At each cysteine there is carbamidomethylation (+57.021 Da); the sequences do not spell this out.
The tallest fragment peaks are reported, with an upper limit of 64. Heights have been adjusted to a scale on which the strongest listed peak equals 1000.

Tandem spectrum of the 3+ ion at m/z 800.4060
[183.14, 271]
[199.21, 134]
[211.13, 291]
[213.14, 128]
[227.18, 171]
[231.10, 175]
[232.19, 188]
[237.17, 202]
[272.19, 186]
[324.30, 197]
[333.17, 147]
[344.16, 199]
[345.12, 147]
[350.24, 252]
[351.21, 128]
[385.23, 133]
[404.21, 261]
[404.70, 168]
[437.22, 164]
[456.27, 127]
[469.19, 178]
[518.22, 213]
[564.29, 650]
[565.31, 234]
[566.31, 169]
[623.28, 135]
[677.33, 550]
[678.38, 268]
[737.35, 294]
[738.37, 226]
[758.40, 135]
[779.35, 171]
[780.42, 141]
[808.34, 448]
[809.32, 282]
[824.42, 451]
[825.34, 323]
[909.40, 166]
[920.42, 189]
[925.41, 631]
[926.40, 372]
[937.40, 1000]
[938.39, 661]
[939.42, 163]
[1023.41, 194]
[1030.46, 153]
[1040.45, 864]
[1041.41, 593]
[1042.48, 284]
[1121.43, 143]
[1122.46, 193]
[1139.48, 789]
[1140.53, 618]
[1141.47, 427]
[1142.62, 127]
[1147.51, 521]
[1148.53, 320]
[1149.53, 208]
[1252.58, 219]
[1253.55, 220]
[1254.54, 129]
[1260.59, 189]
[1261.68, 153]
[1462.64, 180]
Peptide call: VHLSGENAEPLIVDTFLCATGR
Probability: 99%
Modifications: only the fixed ones | Elemental formula: C104H167N29O34S | Monoisotopic mass: 2398.1951 Da | Precursor mass error: +0.4 ppm | Bonds covered: 18 of 21 | Protein match: Glutathione reductase (Tery_4747, Q10VM1) | Order not shown by the fragments: V1-H2, G5-E6, G21-R22
Fragment matches: {"232.19": "y2", "237.17": "b2", "333.17": "y3", "350.24": "b3", "404.21": "y4", "404.70": "b8++", "437.22": "b4", "469.19": "b9++", "518.22": "b10++", "564.29": "y5", "565.31": "y5 isotope", "623.28": "b6", "677.33": "y6", "678.38": "y6 isotope", "737.35": "b7", "779.35": "b15-H2O++", "808.34": "b8", "809.32": "b8 isotope", "824.42": "y7", "909.40": "a9 or b17-H2O++", "920.42": "b9-NH3", "925.41": "y8", "926.40": "y8 isotope", "937.40": "b9", "938.39": "b9 isotope", "1023.41": "y9-NH3", "1040.45": "y9", "1041.41": "y9 isotope", "1121.43": "y10-H2O", "1122.46": "y10-NH3", "1139.48": "y10", "1140.53": "y10 isotope", "1147.51": "b11", "1148.53": "b11 isotope", "1252.58": "y11", "1260.59": "b12", "1261.68": "b12 isotope", "1462.64": "y13"}

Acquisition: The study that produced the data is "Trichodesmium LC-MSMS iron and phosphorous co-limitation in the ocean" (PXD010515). The analysed material came from Trichodesmium erythraeum IMS101. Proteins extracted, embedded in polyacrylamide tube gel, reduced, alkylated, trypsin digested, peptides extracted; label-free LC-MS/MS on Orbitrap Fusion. Sample details: strain: IMS101. The enzyme used for digestion was trypsin. MS used: Orbitrap Fusion. Fragment masses are of low resolution, good to about 0.5 m/z.